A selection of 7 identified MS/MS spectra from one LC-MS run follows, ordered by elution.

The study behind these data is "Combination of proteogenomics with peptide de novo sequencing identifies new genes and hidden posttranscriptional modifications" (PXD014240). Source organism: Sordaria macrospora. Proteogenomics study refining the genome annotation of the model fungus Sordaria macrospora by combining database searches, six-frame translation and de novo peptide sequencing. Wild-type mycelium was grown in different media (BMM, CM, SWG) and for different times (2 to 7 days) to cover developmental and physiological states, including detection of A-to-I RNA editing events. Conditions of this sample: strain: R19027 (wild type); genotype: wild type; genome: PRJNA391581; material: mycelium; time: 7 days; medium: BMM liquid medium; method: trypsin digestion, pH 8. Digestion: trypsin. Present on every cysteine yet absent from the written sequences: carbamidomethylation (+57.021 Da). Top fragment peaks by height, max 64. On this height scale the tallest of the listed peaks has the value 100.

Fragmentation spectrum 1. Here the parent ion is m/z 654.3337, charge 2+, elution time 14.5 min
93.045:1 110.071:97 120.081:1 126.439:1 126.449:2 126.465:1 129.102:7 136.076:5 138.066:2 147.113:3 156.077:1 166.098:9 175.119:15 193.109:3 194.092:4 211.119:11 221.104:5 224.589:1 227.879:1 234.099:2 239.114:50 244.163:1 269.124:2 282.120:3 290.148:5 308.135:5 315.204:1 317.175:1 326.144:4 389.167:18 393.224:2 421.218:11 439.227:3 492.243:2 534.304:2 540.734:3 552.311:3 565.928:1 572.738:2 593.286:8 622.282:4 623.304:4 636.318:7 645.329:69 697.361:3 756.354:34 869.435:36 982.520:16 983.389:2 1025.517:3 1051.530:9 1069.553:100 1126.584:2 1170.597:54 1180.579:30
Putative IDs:
1) HTSIIYTSTER [99%]
Calculated mass: 1306.6517 Da
Assigned peaks:
93.045 1 unassigned
110.071 97 imm. H
120.081 1 unassigned
126.439 1 unassigned
126.449 2 unassigned
126.465 1 unassigned
129.102 7 unassigned
136.076 5 imm. Y
138.066 2 unassigned
147.113 3 unassigned
156.077 1 unassigned
166.098 9 unassigned
175.119 15 y1
193.109 3 unassigned
194.092 4 unassigned
211.119 11 a2
221.104 5 b2-H2O
224.589 1 unassigned
227.879 1 unassigned
234.099 2 unassigned
239.114 50 b2
244.163 1 unassigned
269.124 2 unassigned
282.120 3 unassigned
290.148 5 unassigned
308.135 5 b3-H2O
315.204 1 unassigned
317.175 1 unassigned
326.144 4 b3
389.167 18 unassigned
393.224 2 unassigned
421.218 11 b4-H2O
439.227 3 b4
492.243 2 y4
534.304 2 b5-H2O
540.734 3 unassigned
552.311 3 b5
565.928 1 unassigned
572.738 2 unassigned
593.286 8 y5
622.282 4 unassigned
623.304 4 unassigned
636.318 7 unassigned
645.329 69 precursor-H2O++
697.361 3 b6-H2O
756.354 34 y6
869.435 36 y7
982.520 16 y8
983.389 2 unassigned
1025.517 3 unassigned
1051.530 9 y9-H2O
1069.553 100 y9
1126.584 2 unassigned
1170.597 54 y10
1180.579 30 unassigned

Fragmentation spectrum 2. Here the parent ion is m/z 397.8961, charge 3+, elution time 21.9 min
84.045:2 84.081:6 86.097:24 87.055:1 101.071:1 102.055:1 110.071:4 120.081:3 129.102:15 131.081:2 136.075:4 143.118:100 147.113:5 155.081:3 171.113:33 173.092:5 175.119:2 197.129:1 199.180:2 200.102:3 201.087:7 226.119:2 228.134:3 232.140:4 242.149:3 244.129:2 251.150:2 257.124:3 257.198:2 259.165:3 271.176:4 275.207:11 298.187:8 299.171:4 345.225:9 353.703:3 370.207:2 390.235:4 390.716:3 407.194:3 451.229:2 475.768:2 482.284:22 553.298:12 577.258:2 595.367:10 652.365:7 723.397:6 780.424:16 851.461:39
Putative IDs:
1) GIAVAGAVYDKK [99%]
Calculated mass: 1190.6659 Da
Assigned peaks:
84.045 2 unassigned
84.081 6 imm. K-NH3
86.097 24 imm. L/I
87.055 1 unassigned
101.071 1 unassigned
102.055 1 unassigned
110.071 4 unassigned
120.081 3 unassigned
129.102 15 y1-H2O
131.081 2 unassigned
136.075 4 imm. Y
143.118 100 a2
147.113 5 y1
155.081 3 unassigned
171.113 33 b2
173.092 5 unassigned
175.119 2 unassigned
197.129 1 unassigned
199.180 2 unassigned
200.102 3 int. AGA
201.087 7 unassigned
226.119 2 unassigned
228.134 3 int. VAG
232.140 4 unassigned
242.149 3 b3
244.129 2 int. DK
251.150 2 unassigned
257.124 3 unassigned
257.198 2 y2-H2O
259.165 3 unassigned
271.176 4 unassigned
275.207 11 y2
298.187 8 unassigned
299.171 4 int. AVAG
345.225 9 unassigned
353.703 3 unassigned
370.207 2 unassigned
390.235 4 y3
390.716 3 y7++
407.194 3 int. YDK
451.229 2 unassigned
475.768 2 y9++
482.284 22 unassigned
553.298 12 y4
577.258 2 unassigned
595.367 10 unassigned
652.365 7 y5
723.397 6 y6
780.424 16 y7
851.461 39 y8

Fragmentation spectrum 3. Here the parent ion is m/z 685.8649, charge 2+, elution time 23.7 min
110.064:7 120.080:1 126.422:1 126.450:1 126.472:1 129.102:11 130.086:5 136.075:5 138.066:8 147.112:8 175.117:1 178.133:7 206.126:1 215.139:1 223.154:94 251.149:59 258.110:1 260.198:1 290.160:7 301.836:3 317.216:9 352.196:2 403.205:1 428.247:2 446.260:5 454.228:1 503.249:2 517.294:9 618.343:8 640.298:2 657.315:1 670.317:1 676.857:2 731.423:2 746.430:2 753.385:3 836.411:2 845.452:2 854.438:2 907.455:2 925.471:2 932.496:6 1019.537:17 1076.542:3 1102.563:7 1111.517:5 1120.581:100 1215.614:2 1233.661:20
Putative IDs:
1) HITSSNLTAEGLK [99%]
Calculated mass: 1369.7201 Da
Assigned peaks:
110.064 7 unassigned
120.080 1 unassigned
126.422 1 unassigned
126.450 1 unassigned
126.472 1 unassigned
129.102 11 y1-H2O
130.086 5 y1-NH3
136.075 5 unassigned
138.066 8 unassigned
147.112 8 y1
175.117 1 unassigned
178.133 7 unassigned
206.126 1 unassigned
215.139 1 int. IT
223.154 94 a2
251.149 59 b2
258.110 1 int. AEG
260.198 1 y2
290.160 7 unassigned
301.836 3 unassigned
317.216 9 y3
352.196 2 b3
403.205 1 unassigned
428.247 2 y4-H2O
446.260 5 y4
454.228 1 b9-H2O++
503.249 2 unassigned
517.294 9 y5
618.343 8 y6
640.298 2 b6
657.315 1 unassigned
670.317 1 unassigned
676.857 2 precursor-H2O++
731.423 2 y7
746.430 2 unassigned
753.385 3 b7
836.411 2 b8-H2O
845.452 2 unassigned
854.438 2 b8
907.455 2 b9-H2O
925.471 2 b9
932.496 6 y9
1019.537 17 y10
1076.542 3 unassigned
1102.563 7 y11-H2O
1111.517 5 b11
1120.581 100 y11
1215.614 2 unassigned
1233.661 20 y12

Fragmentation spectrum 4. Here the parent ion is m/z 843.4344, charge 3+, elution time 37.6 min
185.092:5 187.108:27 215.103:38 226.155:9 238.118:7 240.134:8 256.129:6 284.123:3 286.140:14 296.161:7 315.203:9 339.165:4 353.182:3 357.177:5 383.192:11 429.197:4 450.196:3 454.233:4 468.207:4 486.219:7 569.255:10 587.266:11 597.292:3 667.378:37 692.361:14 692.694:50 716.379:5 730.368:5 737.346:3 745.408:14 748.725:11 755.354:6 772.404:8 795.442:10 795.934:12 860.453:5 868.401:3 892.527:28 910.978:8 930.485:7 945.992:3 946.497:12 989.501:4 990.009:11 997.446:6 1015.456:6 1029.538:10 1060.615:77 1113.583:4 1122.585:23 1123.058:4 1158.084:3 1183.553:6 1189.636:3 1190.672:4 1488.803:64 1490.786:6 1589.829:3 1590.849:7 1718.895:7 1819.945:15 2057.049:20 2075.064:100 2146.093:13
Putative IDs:
1) DVAPAPSATETPTTEPAPKPPASPAK [99%]
Calculated mass: 2527.2806 Da
Assigned peaks:
185.092 5 int. PS
187.108 27 a2
215.103 38 b2
226.155 9 int. PK
238.118 7 int. APS-H2O
240.134 8 int. APA
256.129 6 int. APS
284.123 3 unassigned
286.140 14 b3
296.161 7 unassigned
315.203 9 y3
339.165 4 unassigned
353.182 3 int. PAPS
357.177 5 int. PSAT
383.192 11 b4
429.197 4 int. TETP
450.196 3 unassigned
454.233 4 b5
468.207 4 unassigned
486.219 7 int. PSATE
569.255 10 unassigned
587.266 11 int. PSATET
597.292 3 int. PTTEPA
667.378 37 y7
692.361 14 unassigned
692.694 50 unassigned
716.379 5 unassigned
730.368 5 unassigned
737.346 3 unassigned
745.408 14 unassigned
748.725 11 unassigned
755.354 6 unassigned
772.404 8 unassigned
795.442 10 unassigned
795.934 12 unassigned
860.453 5 unassigned
868.401 3 unassigned
892.527 28 y9
910.978 8 unassigned
930.485 7 unassigned
945.992 3 y19++
946.497 12 unassigned
989.501 4 y20++
990.009 11 unassigned
997.446 6 unassigned
1015.456 6 unassigned
1029.538 10 unassigned
1060.615 77 y11
1113.583 4 unassigned
1122.585 23 unassigned
1123.058 4 unassigned
1158.084 3 unassigned
1183.553 6 unassigned
1189.636 3 unassigned
1190.672 4 unassigned
1488.803 64 y15
1490.786 6 unassigned
1589.829 3 unassigned
1590.849 7 unassigned
1718.895 7 y17
1819.945 15 y18
2057.049 20 y21-H2O
2075.064 100 y21
2146.093 13 y22

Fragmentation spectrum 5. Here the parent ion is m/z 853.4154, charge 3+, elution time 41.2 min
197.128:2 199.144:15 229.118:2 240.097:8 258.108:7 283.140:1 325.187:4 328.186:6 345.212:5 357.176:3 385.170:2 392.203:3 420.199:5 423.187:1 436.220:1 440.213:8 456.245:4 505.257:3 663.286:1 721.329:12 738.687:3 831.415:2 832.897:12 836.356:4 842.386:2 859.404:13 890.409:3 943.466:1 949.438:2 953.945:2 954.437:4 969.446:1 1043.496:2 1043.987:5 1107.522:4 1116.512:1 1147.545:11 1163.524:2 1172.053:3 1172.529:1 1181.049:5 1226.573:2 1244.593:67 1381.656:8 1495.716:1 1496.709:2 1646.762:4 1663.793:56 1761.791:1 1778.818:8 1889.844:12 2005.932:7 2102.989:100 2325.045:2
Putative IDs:
1) VVEQPVQDPANHPPTLDSEAQMR [99%]
Calculated mass: 2557.2231 Da
Assigned peaks:
197.128 2 int. PV
199.144 15 b2
229.118 2 int. VE
240.097 8 int. EQ-H2O
258.108 7 int. EQ
283.140 1 int. PAN
325.187 4 int. QPV
328.186 6 b3
345.212 5 unassigned
357.176 3 int. VEQ
385.170 2 unassigned
392.203 3 unassigned
420.199 5 int. PANH
423.187 1 unassigned
436.220 1 unassigned
440.213 8 int. PVQD
456.245 4 b4
505.257 3 y4
663.286 1 unassigned
721.329 12 y6
738.687 3 unassigned
831.415 2 unassigned
832.897 12 unassigned
836.356 4 y7
842.386 2 unassigned
859.404 13 unassigned
890.409 3 unassigned
943.466 1 unassigned
949.438 2 y8
953.945 2 y17++
954.437 4 unassigned
969.446 1 unassigned
1043.496 2 y19-NH3++
1043.987 5 unassigned
1107.522 4 y20-NH3++
1116.512 1 unassigned
1147.545 11 y10
1163.524 2 unassigned
1172.053 3 y21-NH3++
1172.529 1 unassigned
1181.049 5 unassigned
1226.573 2 y11-H2O
1244.593 67 y11
1381.656 8 y12
1495.716 1 y13
1496.709 2 y13 13C
1646.762 4 y15-NH3
1663.793 56 y15
1761.791 1 y16-NH3
1778.818 8 y16
1889.844 12 y17-NH3
2005.932 7 y18
2102.989 100 y19
2325.045 2 unassigned

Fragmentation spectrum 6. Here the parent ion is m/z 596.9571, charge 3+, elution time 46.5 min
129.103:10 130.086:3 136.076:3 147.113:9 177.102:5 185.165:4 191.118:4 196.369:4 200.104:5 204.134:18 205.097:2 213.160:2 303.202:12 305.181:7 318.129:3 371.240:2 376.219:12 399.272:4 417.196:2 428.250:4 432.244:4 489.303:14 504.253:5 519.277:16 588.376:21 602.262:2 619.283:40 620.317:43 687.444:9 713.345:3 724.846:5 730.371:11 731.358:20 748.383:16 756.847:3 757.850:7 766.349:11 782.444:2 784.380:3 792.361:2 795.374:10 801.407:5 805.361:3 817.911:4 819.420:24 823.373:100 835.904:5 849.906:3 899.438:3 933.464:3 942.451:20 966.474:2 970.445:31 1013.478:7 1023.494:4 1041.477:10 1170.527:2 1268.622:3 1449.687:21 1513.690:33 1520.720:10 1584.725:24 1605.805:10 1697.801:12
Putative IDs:
1) RFAEDFGFAQTSEVGK [99%]
Calculated mass: 1787.8479 Da
Assigned peaks:
129.103 10 y1-H2O
130.086 3 y1-NH3
136.076 3 unassigned
147.113 9 y1
177.102 5 int. FG-CO
185.165 4 unassigned
191.118 4 unassigned
196.369 4 unassigned
200.104 5 int. AQ
204.134 18 y2
205.097 2 int. FG
213.160 2 unassigned
303.202 12 y3
305.181 7 unassigned
318.129 3 int. TSE
371.240 2 unassigned
376.219 12 unassigned
399.272 4 unassigned
417.196 2 int. TSEV
428.250 4 unassigned
432.244 4 y4
489.303 14 unassigned
504.253 5 b4
519.277 16 y5
588.376 21 unassigned
602.262 2 b5-NH3
619.283 40 b5
620.317 43 y6
687.444 9 unassigned
713.345 3 unassigned
724.846 5 unassigned
730.371 11 y7-H2O
731.358 20 y7-NH3
748.383 16 y7
756.847 3 unassigned
757.850 7 unassigned
766.349 11 b6
782.444 2 unassigned
784.380 3 unassigned
792.361 2 unassigned
795.374 10 a7
801.407 5 y8-H2O
805.361 3 b7-H2O
817.911 4 unassigned
819.420 24 y8
823.373 100 b7
835.904 5 unassigned
849.906 3 unassigned
899.438 3 unassigned
933.464 3 unassigned
942.451 20 a8
966.474 2 unassigned
970.445 31 b8
1013.478 7 a9
1023.494 4 unassigned
1041.477 10 b9
1170.527 2 unassigned
1268.622 3 unassigned
1449.687 21 unassigned
1513.690 33 unassigned
1520.720 10 unassigned
1584.725 24 unassigned
1605.805 10 unassigned
1697.801 12 unassigned
Likely co-fragmented peptide: SQGRLPRPM[+15.9949]NDEDALVVIASAK/4 at m/z 596.57, with y3 305.18, y4 376.22, y5 489.30, y7 687.44, b11 1268.62

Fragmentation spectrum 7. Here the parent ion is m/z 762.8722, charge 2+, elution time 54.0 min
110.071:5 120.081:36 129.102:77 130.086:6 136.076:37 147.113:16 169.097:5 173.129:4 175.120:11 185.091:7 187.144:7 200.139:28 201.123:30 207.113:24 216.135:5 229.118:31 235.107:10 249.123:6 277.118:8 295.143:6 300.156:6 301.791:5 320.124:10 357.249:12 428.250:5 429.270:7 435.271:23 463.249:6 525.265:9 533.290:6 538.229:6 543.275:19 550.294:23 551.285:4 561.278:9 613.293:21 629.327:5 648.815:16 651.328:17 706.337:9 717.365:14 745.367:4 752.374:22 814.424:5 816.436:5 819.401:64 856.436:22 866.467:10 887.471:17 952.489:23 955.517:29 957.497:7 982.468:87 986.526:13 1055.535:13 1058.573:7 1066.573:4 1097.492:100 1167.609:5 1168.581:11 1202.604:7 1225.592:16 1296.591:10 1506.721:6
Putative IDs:
1) DLAKDYGPDDIFR [99%]
Calculated mass: 1523.7256 Da
Assigned peaks:
110.071 5 unassigned
120.081 36 imm. F
129.102 77 unassigned
130.086 6 unassigned
136.076 37 imm. Y
147.113 16 unassigned
169.097 5 unassigned
173.129 4 unassigned
175.120 11 y1
185.091 7 unassigned
187.144 7 unassigned
200.139 28 int. AK
201.123 30 a2
207.113 24 unassigned
216.135 5 unassigned
229.118 31 b2
235.107 10 unassigned
249.123 6 unassigned
277.118 8 unassigned
295.143 6 unassigned
300.156 6 b3
301.791 5 unassigned
320.124 10 unassigned
357.249 12 unassigned
428.250 5 b4
429.270 7 unassigned
435.271 23 y3
463.249 6 unassigned
525.265 9 b5-H2O
533.290 6 unassigned
538.229 6 unassigned
543.275 19 b5
550.294 23 y4
551.285 4 unassigned
561.278 9 unassigned
613.293 21 y10++
629.327 5 unassigned
648.815 16 y11++
651.328 17 unassigned
706.337 9 b6
717.365 14 unassigned
745.367 4 unassigned
752.374 22 unassigned
814.424 5 unassigned
816.436 5 unassigned
819.401 64 y7
856.436 22 unassigned
866.467 10 unassigned
887.471 17 unassigned
952.489 23 unassigned
955.517 29 unassigned
957.497 7 unassigned
982.468 87 y8
986.526 13 unassigned
1055.535 13 unassigned
1058.573 7 unassigned
1066.573 4 unassigned
1097.492 100 y9
1167.609 5 unassigned
1168.581 11 unassigned
1202.604 7 unassigned
1225.592 16 y10
1296.591 10 unassigned
1506.721 6 unassigned
Likely co-fragmented peptide: GDFFAVAVGVHNYK/2 at m/z 762.39, with y1 147.11, b3 320.12, b5 538.23, y4 561.28, y6 717.37, y7 816.44, y8 887.47